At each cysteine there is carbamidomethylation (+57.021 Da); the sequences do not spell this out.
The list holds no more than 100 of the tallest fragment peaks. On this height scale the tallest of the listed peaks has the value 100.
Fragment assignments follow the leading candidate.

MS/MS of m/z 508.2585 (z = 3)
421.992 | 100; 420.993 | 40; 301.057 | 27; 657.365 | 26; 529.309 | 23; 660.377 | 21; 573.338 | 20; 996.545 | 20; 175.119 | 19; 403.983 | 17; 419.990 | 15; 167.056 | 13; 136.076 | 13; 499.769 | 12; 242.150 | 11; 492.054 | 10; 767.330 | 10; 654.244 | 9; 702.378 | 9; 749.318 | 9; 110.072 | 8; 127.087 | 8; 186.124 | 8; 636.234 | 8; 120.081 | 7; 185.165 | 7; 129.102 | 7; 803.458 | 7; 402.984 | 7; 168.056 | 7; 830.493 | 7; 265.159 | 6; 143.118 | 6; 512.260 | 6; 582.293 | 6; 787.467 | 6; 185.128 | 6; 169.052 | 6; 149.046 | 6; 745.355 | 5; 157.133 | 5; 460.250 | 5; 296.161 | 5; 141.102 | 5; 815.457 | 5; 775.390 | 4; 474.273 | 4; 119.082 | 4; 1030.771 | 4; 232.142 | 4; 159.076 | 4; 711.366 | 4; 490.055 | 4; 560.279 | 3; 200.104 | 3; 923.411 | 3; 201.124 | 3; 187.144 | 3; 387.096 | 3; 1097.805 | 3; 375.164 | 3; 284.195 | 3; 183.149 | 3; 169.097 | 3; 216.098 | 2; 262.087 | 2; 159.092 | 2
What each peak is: y1 +R at 175.119, y2 +G at 232.142, y5 +PLS at 529.309, y5++ at 265.159, y7 +GA at 657.365, b7 at 654.244, b8 +L at 767.330, b10 +VG at 923.411, b7-H2O at 636.234, b8-H2O at 749.318, b8-H2O++ at 375.164, imm H at 110.072
Possible sequences: {"DHGEGGTLVGAPLSGR": "90%"}
PTMs: none
Monoisotopic mass: 1521.7536 Da
Error: +0.1 ppm
Bonds covered: 7 of 15
Protein: Orotate phosphoribosyltransferase (pyrE, P50587)
Residues: 104-119
Neutral mass: 1521.754 Da

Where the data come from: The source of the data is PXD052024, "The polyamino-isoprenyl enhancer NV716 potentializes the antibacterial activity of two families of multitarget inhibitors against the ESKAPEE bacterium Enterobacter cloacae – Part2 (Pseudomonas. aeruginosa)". The sample material stems from Pseudomonas aeruginosa BWHPSA046. Lysate (1 mg/mL) incubated with CyC32yne 200 µM or DMSO overnight; click reaction with desthiobiotin-PEG3-azide; acetone precipitation; streptavidin enrichment; in-gel trypsin digestion; nanoLC-MS/MS on Q Exactive Plus (HCD). Experimental condition: strain: PAO1; material: total cell lysate; extract: streptavidin enrichment of desthiobiotin-clicked proteins. Protein digestion was performed with trypsin. Source instrument: Q Exactive Plus. The peak lists were processed by MaxQuant, which moves fragments of known charge to their 1+ m/z.